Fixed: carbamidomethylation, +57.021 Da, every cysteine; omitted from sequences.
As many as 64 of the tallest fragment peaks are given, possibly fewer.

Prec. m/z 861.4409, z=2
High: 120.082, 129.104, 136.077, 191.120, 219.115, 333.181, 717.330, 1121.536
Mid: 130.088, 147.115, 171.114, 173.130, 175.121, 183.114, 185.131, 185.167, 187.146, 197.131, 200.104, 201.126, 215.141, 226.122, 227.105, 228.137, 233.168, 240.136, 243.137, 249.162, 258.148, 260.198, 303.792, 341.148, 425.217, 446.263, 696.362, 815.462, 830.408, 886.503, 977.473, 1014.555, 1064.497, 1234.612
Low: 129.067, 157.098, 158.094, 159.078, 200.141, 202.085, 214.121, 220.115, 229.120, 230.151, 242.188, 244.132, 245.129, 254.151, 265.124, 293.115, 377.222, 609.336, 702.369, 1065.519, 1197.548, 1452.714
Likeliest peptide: no reliable match
Observed mass: 1720.867 Da

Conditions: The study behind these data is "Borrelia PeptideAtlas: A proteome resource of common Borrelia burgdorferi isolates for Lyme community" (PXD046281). Sample: Borreliella burgdorferi. Sample conditions: strain: B31; time: stationary phase; method: Q Exactive.